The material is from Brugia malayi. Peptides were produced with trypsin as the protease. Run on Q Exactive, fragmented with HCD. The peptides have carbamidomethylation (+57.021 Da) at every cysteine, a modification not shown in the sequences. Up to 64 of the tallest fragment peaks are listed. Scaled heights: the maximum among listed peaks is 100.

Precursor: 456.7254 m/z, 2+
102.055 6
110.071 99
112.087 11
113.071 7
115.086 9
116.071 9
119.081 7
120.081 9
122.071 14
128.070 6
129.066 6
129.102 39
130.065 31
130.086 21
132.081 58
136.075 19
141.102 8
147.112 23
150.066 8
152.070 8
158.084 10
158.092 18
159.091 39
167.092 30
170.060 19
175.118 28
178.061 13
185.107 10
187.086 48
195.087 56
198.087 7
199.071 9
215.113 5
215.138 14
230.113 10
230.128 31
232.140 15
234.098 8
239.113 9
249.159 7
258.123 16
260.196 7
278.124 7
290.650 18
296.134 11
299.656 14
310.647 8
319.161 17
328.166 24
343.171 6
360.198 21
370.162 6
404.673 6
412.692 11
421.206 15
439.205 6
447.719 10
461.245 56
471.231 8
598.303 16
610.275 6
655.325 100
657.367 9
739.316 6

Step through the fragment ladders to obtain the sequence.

The precursor has m/z 456.7254 and charge 2+, which gives a neutral mass of 911.436 Da.

With water plus a proton (19.018) as the starting point, the y ladder from the C-terminus reads:
y1 175.118: +156.100 = R
y2 232.140: +57.022 = G
y3 360.198: +128.058 = Q
y4 461.245: +101.047 = T
y5 598.303: +137.058 = H
y6 655.325: +57.022 = G
Subtracting the last y ion from MH+: 257.12 = tentatively A + W, or E + K, or E + Q, order unknown

Result: <gap 257.12>GHTQGR, incomplete where a mass is shown.

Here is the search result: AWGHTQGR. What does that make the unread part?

AW weighs 257.116, for the gap of 257.12.
Total: 911.436 Da calculated, 911.436 Da from the precursor.

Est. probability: 99%
Assignments:
  175.118 y(1)
  232.140 y(2)
  360.198 y(3)
  461.245 y(4)
  598.303 y(5)
  299.656 y(5)++
  655.325 y(6)
  328.166 y(6)++
  421.206 y(7)++
  258.123 b(2)
  158.092 y(1)-NH3
  215.113 y(2)-NH3
  343.171 y(3)-NH3
  290.650 y(5)-H2O++
  319.161 y(6)-H2O++
  412.692 y(7)-NH3++
  230.128 a(2)
  447.719 precursor-H2O++
  167.092 GH-CO internal
  195.087 GH internal
  230.113 TQ internal
  239.113 HT internal
  278.124 GHT-H2O internal
  296.134 GHT internal
  110.071 imm. H
  112.087 imm. R-NH3
  159.091 imm. W